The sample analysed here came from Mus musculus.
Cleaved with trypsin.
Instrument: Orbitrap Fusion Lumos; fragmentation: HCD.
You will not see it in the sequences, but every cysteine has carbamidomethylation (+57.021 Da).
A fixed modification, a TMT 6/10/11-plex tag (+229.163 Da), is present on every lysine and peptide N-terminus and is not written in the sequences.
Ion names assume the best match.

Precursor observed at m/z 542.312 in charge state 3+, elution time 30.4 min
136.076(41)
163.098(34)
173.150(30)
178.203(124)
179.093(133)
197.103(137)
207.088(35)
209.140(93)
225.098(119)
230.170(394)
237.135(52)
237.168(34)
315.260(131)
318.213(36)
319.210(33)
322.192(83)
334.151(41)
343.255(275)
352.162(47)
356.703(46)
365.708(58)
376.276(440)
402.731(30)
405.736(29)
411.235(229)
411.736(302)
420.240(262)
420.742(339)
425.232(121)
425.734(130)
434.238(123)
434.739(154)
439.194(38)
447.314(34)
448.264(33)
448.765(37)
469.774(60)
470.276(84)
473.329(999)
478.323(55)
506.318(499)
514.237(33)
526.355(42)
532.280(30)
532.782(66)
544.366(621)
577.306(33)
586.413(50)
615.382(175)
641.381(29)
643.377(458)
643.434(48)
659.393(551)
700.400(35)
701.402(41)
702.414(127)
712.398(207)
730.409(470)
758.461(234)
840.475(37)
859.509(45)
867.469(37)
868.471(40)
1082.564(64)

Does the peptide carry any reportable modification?
No.

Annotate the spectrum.
Imm-Y	136.076
internal-HS-CO	197.103
internal-HS-H2O	207.088
internal-HV-CO	209.140
internal-HS	225.098
tag ion	230.170
internal-HV	237.135
y2 2+	237.168
a1	315.260
b3 2+	322.192
b1	343.255
internal-HVD	352.162
b4-H2O 2+	356.703
b4 2+	365.708
y1	376.276
b5-H2O 2+	425.232
b5-H2O 2+ isotope	425.734
b5 2+	434.238
internal-SHVD	439.194
y6 2+	448.264
y6 2+ isotope	448.765
y2	473.329
a2	478.323
b2	506.318
y3-H2O	526.355
b7-H2O 2+	532.280
y3	544.366
a3	615.382
y4-H2O	641.381
b3	643.377
y4	659.393
a4	702.414
b4-H2O	712.398
b4	730.409
y5	758.461
b5	867.469
b5 isotope	868.471

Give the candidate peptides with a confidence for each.
IYHSHVDAPK (confidence 99%)